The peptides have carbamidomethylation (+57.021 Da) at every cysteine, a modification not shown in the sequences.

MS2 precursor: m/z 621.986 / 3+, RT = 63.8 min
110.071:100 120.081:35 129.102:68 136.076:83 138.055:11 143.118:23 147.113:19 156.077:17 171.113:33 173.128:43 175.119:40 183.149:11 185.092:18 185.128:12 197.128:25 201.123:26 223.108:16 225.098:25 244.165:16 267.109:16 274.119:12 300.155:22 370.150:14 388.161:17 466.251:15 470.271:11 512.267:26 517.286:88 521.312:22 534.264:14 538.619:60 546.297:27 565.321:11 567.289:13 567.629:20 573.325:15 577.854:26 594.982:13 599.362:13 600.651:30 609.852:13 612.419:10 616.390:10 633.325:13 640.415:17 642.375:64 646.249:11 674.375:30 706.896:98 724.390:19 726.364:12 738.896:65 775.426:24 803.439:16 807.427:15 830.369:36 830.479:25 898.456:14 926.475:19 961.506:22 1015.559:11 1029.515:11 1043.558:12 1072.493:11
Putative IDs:
#1 YSHEEIAM[+15.9949]ATVTALRR, 0.90
Elemental formula: C79H130N24O26S
Theoretical neutral mass: 1862.9309 Da
Share of listed intensity explained: 47%
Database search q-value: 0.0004
From protein: Fructose-bisphosphate aldolase (ALDOA, A0ABI0NJ70)
Residues: 325-340
Precursor neutral mass: 1862.936 Da
Peak labels: imm. H 110.071 | imm. Y 136.076 | y1+ 175.119 | a2+ 223.108 | b3-H2O+ 370.150 | b3+ 388.161 | y14+++ 538.619 | y15+++ 567.629 | y11-CH4SO++ 577.854 | y5-NH3+ 599.362 | p-CH4SO+++ 600.651 | y11++ 609.852 | y5+ 616.390 | y12-CH4SO++ 642.375 | b5+ 646.249 | y12++ 674.375 | y13-CH4SO++ 706.896 | y13++ 738.896 | y14-CH4SO++ 775.426 | y14++ 807.427 | b7+ 830.369

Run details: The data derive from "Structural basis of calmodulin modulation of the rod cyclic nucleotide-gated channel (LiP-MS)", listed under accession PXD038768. The sample material stems from Bos taurus. Sample conditions: material: rod outer segment membranes. Digest: trypsin. Recorded with HCD fragmentation (instrument: Orbitrap Exploris 480).